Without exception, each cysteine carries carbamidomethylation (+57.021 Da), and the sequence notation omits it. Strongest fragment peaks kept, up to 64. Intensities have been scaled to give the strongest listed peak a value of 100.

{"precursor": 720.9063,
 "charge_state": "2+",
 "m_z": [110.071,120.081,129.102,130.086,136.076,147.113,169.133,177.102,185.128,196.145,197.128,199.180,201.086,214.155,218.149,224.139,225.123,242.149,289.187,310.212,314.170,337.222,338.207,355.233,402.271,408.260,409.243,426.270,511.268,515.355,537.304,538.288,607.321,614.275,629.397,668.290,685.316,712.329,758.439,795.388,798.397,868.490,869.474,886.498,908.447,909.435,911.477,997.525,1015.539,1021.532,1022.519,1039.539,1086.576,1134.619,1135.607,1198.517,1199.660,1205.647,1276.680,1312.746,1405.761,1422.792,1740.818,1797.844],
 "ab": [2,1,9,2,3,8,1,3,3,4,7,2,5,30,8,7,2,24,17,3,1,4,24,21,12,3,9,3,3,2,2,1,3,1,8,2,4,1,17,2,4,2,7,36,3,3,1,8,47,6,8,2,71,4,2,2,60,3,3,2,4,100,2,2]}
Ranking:
#1 QLLAEQENIIAAK, secure
Modified residues: none
Formula: C63H109N17O21
Calculated monoisotopic mass: 1439.7984 Da
Matched intensity: 76%
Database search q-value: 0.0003
Source protein: Guanylate-binding protein 2 (Gbp2, Q9Z0E6)
Residues: 539-551
Taxon: Mus musculus
Precursor neutral mass: 1439.798 Da
Order not shown by the fragments: none
Peak assignments:
mz,ion
147.113,y1
218.149,y2
289.187,y3
402.271,y4
515.355,y5
629.397,y6
758.439,y7
886.498,y8
1015.539,y9
1086.576,y10
1199.660,y11
1312.746,y12
242.149,b2
355.233,b3
426.270,b4
1039.539,b9
129.102,y1-H2O
130.086,y1-NH3
868.490,y8-H2O
869.474,y8-NH3
997.525,y9-H2O
224.139,b2-H2O
225.123,b2-NH3
337.222,b3-H2O
338.207,b3-NH3
408.260,b4-H2O
409.243,b4-NH3
537.304,b5-H2O
538.288,b5-NH3
795.388,b7-NH3
908.447,b8-H2O
909.435,b8-NH3
1021.532,b9-H2O
1022.519,b9-NH3
1134.619,b10-H2O
1135.607,b10-NH3
1205.647,b11-H2O
1276.680,b12-H2O
214.155,a2
185.128,internal LA
201.086,internal AE
314.170,internal LAE

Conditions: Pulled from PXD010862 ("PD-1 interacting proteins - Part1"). organism=Mus musculus. Sample details: material: CD4+ effector T cells; extract: Strep-Tactin affinity purification of PD-1 complexes. Proteolytic enzyme: trypsin. The mass spectrometer was Orbitrap Fusion Lumos. Peaks come from MaxQuant's processed lists, in which most multiply charged fragments are given as 1+.